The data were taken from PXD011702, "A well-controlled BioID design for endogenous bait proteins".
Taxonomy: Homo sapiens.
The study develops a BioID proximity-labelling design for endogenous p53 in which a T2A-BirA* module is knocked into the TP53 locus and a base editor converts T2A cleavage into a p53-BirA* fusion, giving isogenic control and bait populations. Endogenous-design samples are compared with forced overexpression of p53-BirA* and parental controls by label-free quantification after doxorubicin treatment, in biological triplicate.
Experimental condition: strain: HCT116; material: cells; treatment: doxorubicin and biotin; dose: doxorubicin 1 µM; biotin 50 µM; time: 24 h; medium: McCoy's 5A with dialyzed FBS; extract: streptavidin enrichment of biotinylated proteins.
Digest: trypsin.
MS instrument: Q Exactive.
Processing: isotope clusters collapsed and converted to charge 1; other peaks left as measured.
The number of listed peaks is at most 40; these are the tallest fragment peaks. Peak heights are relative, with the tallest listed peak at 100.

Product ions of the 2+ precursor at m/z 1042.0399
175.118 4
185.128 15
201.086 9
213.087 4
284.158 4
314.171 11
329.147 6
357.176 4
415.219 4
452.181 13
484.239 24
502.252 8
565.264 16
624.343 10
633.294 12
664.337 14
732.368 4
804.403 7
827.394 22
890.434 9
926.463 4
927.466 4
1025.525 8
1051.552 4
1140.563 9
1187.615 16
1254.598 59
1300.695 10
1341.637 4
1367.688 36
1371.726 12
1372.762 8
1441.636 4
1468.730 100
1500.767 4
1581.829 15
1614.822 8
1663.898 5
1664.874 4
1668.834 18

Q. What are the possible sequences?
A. IAETSITINDVVYVIDSCK
P(correct): 90%

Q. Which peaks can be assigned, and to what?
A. b2 (185.128); internal AE (201.086); b3 (314.171); internal NDV (329.147); b4 (415.219); y4 (452.181); b5-H2O (484.239); b5 (502.252); y5 (565.264); y6 (664.337); y7 (827.394); y8 (926.463); y8 iso1 (927.466); y9 (1025.525); y10 (1140.563); y11 (1254.598); y12 (1367.688); y13 (1468.730); y14 (1581.829); y15 (1668.834)

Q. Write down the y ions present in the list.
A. y4, y5, y6, y7, y8, y9, y10, y11, y12, y13, y14 and y15.

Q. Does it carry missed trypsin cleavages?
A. Missed sites: 0.

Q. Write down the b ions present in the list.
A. b2, b3, b4 and b5.

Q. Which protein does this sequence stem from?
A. ATP-dependent RNA helicase A (DHX9, Q08211), residues 715 to 733.